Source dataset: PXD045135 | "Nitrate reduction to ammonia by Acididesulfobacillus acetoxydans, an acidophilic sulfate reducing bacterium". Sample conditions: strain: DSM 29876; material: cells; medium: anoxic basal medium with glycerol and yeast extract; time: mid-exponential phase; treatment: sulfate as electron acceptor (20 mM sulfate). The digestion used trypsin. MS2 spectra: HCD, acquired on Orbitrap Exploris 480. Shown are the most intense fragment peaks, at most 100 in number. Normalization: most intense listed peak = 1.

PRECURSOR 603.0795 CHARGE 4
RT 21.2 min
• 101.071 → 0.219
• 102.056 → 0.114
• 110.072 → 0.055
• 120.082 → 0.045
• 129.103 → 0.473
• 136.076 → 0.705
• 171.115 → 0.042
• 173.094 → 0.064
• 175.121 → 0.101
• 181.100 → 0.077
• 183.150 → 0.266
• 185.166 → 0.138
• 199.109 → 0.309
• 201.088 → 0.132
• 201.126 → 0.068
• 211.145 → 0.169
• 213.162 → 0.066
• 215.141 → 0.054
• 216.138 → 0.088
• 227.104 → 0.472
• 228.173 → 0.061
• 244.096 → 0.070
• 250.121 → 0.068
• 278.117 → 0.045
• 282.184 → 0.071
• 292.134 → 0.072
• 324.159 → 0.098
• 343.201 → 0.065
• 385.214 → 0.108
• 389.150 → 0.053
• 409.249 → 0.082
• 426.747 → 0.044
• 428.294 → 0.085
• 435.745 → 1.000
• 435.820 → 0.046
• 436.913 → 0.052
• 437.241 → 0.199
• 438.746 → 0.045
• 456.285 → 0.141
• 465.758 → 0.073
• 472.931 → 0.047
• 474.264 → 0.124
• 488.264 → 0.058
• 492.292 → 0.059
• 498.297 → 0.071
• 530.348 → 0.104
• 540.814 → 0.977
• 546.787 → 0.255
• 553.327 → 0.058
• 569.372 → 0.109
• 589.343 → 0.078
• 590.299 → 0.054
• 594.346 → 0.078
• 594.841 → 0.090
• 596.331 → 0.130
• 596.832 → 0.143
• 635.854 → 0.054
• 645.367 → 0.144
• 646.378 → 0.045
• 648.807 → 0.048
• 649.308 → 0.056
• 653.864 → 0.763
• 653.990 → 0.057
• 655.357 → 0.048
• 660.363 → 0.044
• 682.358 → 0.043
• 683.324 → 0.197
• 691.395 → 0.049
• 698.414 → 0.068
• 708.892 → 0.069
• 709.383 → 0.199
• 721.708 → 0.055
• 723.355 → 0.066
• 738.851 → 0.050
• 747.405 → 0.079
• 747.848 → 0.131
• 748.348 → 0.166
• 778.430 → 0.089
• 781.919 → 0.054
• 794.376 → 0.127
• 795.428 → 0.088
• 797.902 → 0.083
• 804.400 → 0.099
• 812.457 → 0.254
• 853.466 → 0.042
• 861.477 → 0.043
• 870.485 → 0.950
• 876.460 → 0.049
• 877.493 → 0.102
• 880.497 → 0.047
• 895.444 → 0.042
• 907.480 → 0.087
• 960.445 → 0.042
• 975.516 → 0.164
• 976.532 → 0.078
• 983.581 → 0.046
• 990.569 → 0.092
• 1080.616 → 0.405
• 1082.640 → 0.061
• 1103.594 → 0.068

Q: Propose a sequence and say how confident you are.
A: VKDIIENYQPEPLPQDVQKR (99%)

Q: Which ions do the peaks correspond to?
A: 175.121 -> y1 | 216.138 -> y3++ | 530.348 -> y4 | 645.367 -> y5 | 870.485 -> y7 | 435.745 -> y7++ | 983.581 -> y8 | 492.292 -> y8++ | 1080.616 -> y9 | 540.814 -> y9++ | 653.864 -> y11++ | 228.173 -> b2 | 343.201 -> b3 | 456.285 -> b4 | 569.372 -> b5 | 698.414 -> b6 | 812.457 -> b7 | 975.516 -> b8 | 488.264 -> b8++ | 1103.594 -> b9 | 853.466 -> y7-NH3 | 426.747 -> y7-H2O++ | 596.331 -> y10-H2O++ | 596.832 -> y10-NH3++ | 708.892 -> y12-H2O++ | 709.383 -> y12-NH3++ | 211.145 -> b2-NH3 | 795.428 -> b7-NH3 | 199.109 -> int(PE-CO) | 227.104 -> int(PE) | 244.096 -> int(EN) | 250.121 -> int(NY-CO) | 278.117 -> int(NY) | 292.134 -> int(YQ) | 324.159 -> int(PEP) | 437.241 -> int(PEPL) | 101.071 -> Q immonium | 102.056 -> E immonium | 136.076 -> Y immonium